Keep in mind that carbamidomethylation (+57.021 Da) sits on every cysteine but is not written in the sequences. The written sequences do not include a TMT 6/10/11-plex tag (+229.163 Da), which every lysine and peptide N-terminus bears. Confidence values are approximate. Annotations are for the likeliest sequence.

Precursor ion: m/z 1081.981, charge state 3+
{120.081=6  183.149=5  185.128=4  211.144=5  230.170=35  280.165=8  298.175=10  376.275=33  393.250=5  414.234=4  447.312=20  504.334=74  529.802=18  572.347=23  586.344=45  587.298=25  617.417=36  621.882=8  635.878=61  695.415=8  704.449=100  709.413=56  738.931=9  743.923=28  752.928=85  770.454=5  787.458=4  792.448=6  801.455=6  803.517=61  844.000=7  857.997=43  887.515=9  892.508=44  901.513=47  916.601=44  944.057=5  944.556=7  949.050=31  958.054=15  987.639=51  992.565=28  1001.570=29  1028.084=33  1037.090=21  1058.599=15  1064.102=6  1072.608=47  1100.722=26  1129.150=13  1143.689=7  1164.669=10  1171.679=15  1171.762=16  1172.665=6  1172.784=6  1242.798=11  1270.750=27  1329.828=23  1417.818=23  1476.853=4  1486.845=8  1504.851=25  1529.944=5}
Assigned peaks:
120.081: imm. F
183.149: internal PL-CO
185.128: internal AL
211.144: internal PL
230.170: cleaved tag
280.165: internal SPL-H2O
298.175: internal SPL
376.275: y1
447.312: y2
504.334: y3
529.802: b5(2+)
586.344: b6(2+)
587.298: b3
617.417: y4
635.878: b7(2+)
704.449: y5
709.413: b8(2+)
743.923: b9-H2O(2+)
752.928: b9(2+)
792.448: b10-H2O(2+)
801.455: b10(2+)
803.517: y6
857.997: b11(2+)
892.508: b12-H2O(2+)
901.513: b12(2+)
916.601: y7
944.556: b4
949.050: b13-H2O(2+)
958.054: b13(2+)
987.639: y8
992.565: b14-H2O(2+)
1001.570: b14(2+)
1028.084: b15-H2O(2+)
1037.090: b15(2+)
1058.599: b5
1064.102: b16-NH3(2+)
1072.608: b16(2+)
1100.722: y9
1129.150: b17(2+)
1143.689: a6
1164.669: b18(2+)
1171.679: b6
1171.762: y10
1242.798: y11
1270.750: b7
1329.828: y12
1417.818: b8
1476.853: a9
1486.845: b9-H2O
1504.851: b9
1529.944: y14
Call: NQDKNIVFSPLSISAALALVSLGAK (firm)
Mods: only the fixed ones | Molecular formula: C139[13C]12H254N33[15N]3O41 | Matched intensity: 93% | Bond coverage: 22 of 24 | Protein's organism: Mus musculus

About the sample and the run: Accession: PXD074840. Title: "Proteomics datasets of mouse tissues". The sample was obtained from Mus musculus. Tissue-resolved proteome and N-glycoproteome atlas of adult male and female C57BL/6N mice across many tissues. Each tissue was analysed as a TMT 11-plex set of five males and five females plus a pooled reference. The enzyme used for digestion was trypsin. The spectra come from Orbitrap Exploris 240, and fragmentation was by HCD.